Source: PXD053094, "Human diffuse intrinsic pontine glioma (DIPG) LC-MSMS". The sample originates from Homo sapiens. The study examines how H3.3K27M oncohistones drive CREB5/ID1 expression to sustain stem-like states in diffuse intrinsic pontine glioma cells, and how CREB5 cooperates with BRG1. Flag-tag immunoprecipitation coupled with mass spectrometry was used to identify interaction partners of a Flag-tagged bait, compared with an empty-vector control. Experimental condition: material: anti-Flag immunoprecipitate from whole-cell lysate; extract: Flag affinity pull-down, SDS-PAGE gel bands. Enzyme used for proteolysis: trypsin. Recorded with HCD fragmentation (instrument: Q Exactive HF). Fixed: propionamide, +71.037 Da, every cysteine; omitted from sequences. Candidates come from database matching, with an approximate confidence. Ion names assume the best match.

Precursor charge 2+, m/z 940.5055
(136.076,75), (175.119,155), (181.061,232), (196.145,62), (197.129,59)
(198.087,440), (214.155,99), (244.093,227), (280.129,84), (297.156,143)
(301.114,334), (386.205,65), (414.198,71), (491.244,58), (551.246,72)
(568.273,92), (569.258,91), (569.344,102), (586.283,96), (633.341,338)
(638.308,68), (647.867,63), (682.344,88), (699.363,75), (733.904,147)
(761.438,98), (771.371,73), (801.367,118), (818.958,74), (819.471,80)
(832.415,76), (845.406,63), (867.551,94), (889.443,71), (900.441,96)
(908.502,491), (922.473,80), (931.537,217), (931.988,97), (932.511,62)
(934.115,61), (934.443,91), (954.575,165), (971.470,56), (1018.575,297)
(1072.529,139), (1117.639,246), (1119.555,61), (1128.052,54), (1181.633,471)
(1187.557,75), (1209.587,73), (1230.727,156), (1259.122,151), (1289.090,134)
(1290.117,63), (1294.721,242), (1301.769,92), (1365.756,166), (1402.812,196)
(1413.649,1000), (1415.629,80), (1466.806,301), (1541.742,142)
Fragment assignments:
| m/z | ion |
|---|---|
| 136.076 | immonium Y |
| 175.119 | y1 |
| 244.093 | b2 |
| 301.114 | b3 |
| 386.205 | a4 |
| 414.198 | b4 |
| 568.273 | b6-H2O |
| 569.258 | b6-NH3 |
| 569.344 | y5-CH4SO |
| 586.283 | b6 |
| 633.341 | y5 |
| 647.867 | y11 2+ |
| 682.344 | b7-NH3 |
| 699.363 | b7 |
| 733.904 | y13 2+ |
| 761.438 | y6 |
| 818.958 | y15 2+ |
| 845.406 | b8-NH3 |
| 908.502 | parent-CH4SO 2+ |
| 931.537 | y8 |
| 931.988 | parent-NH3 2+ |
| 954.575 | y9-CH4SO |
| 1018.575 | y9 |
| 1117.639 | y10-CH4SO |
| 1119.555 | b11 |
| 1181.633 | y10 |
| 1230.727 | y11-CH4SO |
| 1294.721 | y11 |
| 1365.756 | y12 |
| 1402.812 | y13-CH4SO |
| 1466.806 | y13 |
Likeliest peptide: NEGITALYSGLKPTM[Oxidation]IR
Certainty: 99%
Modifications: oxidation on M15
Molecular formula: C82H138N22O26S
Intensity explained: 56%
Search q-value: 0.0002
Species: Homo sapiens
Precursor neutral mass: 1878.996 Da
Order taken from the database: N1-E2, G10-L11, P13-I16